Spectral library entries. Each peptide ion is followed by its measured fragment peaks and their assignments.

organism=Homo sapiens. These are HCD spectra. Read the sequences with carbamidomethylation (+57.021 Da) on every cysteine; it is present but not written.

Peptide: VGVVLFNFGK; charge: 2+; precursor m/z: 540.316
BEGIN PEAKS
mz 110.072 rel 25
mz 120.081 rel 73 ion imm F
mz 129.102 rel 37 ion a2
mz 133.127 rel 14
mz 136.076 rel 22
mz 157.097 rel 34 ion b2
mz 157.134 rel 19
mz 159.092 rel 14
mz 159.113 rel 12
mz 165.102 rel 13
mz 171.149 rel 18 ion internal VV-CO
mz 185.128 rel 19
mz 185.165 rel 16 ion internal VL-CO
mz 187.144 rel 14
mz 199.144 rel 12 ion internal VV
mz 201.123 rel 100
mz 204.135 rel 15 ion y2
mz 211.144 rel 27
mz 213.160 rel 15 ion internal VL
mz 229.119 rel 24
mz 255.134 rel 15
mz 256.165 rel 64 ion b3
mz 327.239 rel 12
mz 351.203 rel 24 ion y3
mz 359.175 rel 19
mz 465.246 rel 25 ion y4
mz 472.258 rel 14
mz 612.313 rel 60 ion y5
mz 617.339 rel 18
mz 635.322 rel 31
mz 643.862 rel 14
mz 714.392 rel 20
mz 725.398 rel 88 ion y6
mz 750.346 rel 20
mz 754.443 rel 20
mz 771.452 rel 23
mz 824.467 rel 71 ion y7
mz 851.397 rel 51
mz 923.542 rel 11 ion y8
mz 980.557 rel 36 ion y9
END PEAKS
Probability: 99%

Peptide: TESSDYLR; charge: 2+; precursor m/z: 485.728
BEGIN PEAKS
mz 110.072 rel 4
mz 120.081 rel 2
mz 129.103 rel 12
mz 136.076 rel 5 ion imm Y
mz 140.071 rel 19
mz 140.080 rel 2
mz 168.066 rel 6
mz 170.046 rel 3
mz 173.021 rel 2
mz 175.072 rel 3 ion internal SS
mz 175.120 rel 12 ion y1
mz 180.317 rel 2
mz 185.032 rel 2
mz 185.092 rel 4
mz 189.087 rel 4
mz 195.089 rel 3
mz 203.103 rel 47 ion a2
mz 231.098 rel 19 ion b2
mz 239.114 rel 4
mz 288.200 rel 3 ion y2
mz 386.970 rel 19
mz 419.522 rel 3
mz 425.169 rel 3
mz 434.257 rel 4
mz 445.000 rel 12
mz 451.267 rel 18 ion y3
mz 453.272 rel 3
mz 458.756 rel 5
mz 653.326 rel 18 ion y5
mz 729.452 rel 5
mz 730.450 rel 14
mz 731.445 rel 7
mz 740.359 rel 100 ion y6
mz 851.387 rel 5 ion y7-H2O
mz 869.397 rel 12 ion y7
mz 980.812 rel 4
END PEAKS
Probability: 99%